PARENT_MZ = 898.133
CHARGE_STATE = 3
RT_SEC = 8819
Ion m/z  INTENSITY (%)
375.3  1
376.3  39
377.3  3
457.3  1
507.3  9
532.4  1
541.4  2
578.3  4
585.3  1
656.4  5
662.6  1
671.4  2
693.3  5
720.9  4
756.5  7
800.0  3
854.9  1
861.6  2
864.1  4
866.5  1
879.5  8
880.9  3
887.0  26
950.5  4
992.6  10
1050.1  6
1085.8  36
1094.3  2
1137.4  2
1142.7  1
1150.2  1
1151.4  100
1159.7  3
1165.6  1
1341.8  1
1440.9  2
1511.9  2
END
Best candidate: [TMT6plex]-GAVQAPLNTM[Oxidation]EVASQAWDAMK[TMT6plex], probability 60%; alternatively [TMT6plex]-GAVQAPLNTMEVASQAWDAM[Oxidation]K[TMT6plex], probability 30%; alternatively [TMT6plex]-GAVQAPLNTMEVASQAW[Oxidation]DAMK[TMT6plex], probability 5%
Too few site-determining ions to place the modification firmly.
Protein match: Formimidoyltransferase-cyclodeaminase (PAPYR_10839, A0ABQ8U6W1)
Protein positions: 438-458
Protein's organism: Paratrimastix pyriformis
Precursor neutral mass: 2691.377 Da
Peak identities, taking the likeliest candidate: 376.3 y1, 507.3 y2, 578.3 y3, 693.3 y4, 879.5 y5, 950.5 y6, 1165.6 y8, 457.3 b3, 656.4 b5, 866.5 b7, 377.3 y1 isotope

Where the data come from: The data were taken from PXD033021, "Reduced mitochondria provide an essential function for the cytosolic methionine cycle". The sample is from Paratrimastix pyriformis. enzyme=trypsin. Acquisition details: instrument Orbitrap Fusion, fragmentation CID. Fragments were measured at unit resolution, so match them within 0.5 m/z.